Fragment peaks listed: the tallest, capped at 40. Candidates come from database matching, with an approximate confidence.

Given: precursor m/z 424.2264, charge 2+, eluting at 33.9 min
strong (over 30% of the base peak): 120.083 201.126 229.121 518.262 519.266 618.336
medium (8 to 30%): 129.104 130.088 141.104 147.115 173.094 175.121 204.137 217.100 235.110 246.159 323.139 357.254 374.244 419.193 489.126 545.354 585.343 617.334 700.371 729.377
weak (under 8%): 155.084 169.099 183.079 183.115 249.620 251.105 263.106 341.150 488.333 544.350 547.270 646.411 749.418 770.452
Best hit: FDNNPLK (prob. 98%)
PTMs: none
Calculated monoisotopic mass: 846.4236 Da
Precursor mass error: +17.3 ppm
Explained intensity: 30%
Measured neutral mass: 846.438 Da
Residues whose order the peaks leave open: P5-L6
Assigned peaks: 120.083 immonium F, 700.371 y(6)+, 357.254 y(3)+, 147.115 y(1)+, 585.343 y(5)+, 130.088 y(1)-NH3+, 129.104 y(1)-H2O+, 235.110 a(2)+, 263.106 b(2)+

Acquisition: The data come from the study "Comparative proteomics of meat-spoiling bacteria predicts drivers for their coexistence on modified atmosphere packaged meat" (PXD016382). The sample: material: bacterial cells; medium: meat simulation medium; time: exponential growth phase. Digestion enzyme: trypsin. Mass spectrometer Q Exactive HF-X, fragmentation HCD.